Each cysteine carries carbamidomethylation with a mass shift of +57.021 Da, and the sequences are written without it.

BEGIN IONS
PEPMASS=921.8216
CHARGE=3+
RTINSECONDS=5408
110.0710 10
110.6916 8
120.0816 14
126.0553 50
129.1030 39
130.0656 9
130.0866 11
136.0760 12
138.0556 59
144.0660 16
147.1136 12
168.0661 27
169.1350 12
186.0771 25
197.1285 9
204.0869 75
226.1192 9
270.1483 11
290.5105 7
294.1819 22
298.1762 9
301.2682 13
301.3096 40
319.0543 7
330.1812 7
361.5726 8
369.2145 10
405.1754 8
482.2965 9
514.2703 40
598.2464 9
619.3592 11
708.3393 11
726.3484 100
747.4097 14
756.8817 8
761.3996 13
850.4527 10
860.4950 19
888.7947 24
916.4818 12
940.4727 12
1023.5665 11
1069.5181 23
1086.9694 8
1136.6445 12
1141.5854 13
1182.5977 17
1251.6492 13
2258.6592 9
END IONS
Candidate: VPTAIHQLYLDSN(+0.98)KIETIPN(+0.98)GYFK
Confidence: very likely, 90%
PTMs: deamidation on N13 and deamidation on N20
Explained intensity: 52%
Bonds covered: 18 of 23
Taxon: Homo sapiens
Neutral mass: 2762.443 Da
Order not shown by the fragments: S12-K14, T17-I18, P19-N20, G21-Y22
Interpreted peaks:
ion	m/z
imm. H	110.0710
imm. F	120.0816
y1-H2O+	129.1030
y1-NH3+	130.0866
imm. Y	136.0760
y1+	147.1136
a2+	169.1350
b2+	197.1285
y2+	294.1819
b3+	298.1762
b4+	369.2145
b5+	482.2965
y4+	514.2703
b6+	619.3592
y6+	726.3484
b7+	747.4097
y13++	756.8817
b8+	860.4950
y23+++	888.7947
y8+	940.4727
b9+	1023.5665
y9+	1069.5181
b10+	1136.6445
y19++	1141.5854
y10+	1182.5977
b11+	1251.6492

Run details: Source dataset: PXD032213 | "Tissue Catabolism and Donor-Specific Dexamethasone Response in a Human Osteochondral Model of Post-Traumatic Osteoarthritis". The origin of the sample is Homo sapiens. The digestion used trypsin. Fragmentation was carried out by HCD, with Q Exactive HF-X as the instrument.